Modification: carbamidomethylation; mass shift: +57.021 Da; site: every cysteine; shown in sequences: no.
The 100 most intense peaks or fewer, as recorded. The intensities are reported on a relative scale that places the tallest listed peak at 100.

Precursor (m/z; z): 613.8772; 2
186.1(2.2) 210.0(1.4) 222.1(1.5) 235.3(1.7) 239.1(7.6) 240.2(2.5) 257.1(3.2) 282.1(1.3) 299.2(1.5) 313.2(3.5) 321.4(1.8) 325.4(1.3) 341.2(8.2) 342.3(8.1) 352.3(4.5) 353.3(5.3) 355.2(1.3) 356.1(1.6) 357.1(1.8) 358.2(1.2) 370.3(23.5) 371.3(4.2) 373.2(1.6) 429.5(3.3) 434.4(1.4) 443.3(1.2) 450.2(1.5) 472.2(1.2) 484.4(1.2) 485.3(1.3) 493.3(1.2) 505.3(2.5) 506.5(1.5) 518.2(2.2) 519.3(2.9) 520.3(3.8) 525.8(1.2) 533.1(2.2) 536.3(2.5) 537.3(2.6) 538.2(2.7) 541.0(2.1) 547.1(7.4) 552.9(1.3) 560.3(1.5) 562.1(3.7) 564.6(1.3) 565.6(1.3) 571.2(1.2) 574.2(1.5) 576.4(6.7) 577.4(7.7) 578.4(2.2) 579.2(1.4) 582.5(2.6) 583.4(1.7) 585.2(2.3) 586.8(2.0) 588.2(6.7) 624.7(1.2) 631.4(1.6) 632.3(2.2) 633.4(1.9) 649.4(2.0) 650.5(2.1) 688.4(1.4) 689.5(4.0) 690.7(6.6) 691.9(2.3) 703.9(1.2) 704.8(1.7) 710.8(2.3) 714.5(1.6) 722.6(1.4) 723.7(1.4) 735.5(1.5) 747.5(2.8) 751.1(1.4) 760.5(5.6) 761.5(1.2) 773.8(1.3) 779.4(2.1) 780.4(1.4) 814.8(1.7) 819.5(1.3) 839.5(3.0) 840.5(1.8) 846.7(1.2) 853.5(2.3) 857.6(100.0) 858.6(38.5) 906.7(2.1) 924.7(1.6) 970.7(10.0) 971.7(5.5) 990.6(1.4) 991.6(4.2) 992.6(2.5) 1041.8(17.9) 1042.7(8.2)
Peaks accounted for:
505.3 y5
760.5 y8
857.6 y9
970.7 y10
1041.8 y11
370.3 b4
906.7 b10
353.3 b4-NH3
371.3 b4 iso1
761.5 y8 iso1
858.6 y9 iso1
971.7 y10 iso1
1042.7 y11 iso1
Candidate sequences:
#1 GKALPGVVALSSK (99%)
Mods: none
Share of listed intensity explained: 51%
Protein match: Phosphoglycerate kinase (pgk1, O60101)
Protein positions: 402-414
Taxon: Schizosaccharomyces pombe

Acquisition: The sample was sourced from Schizosaccharomyces pombe OY26. The protease here was Glu-C. The instrument in this experiment was LTQ Orbitrap Elite; ions were fragmented by CID. Fragment m/z values are accurate only to about 0.5.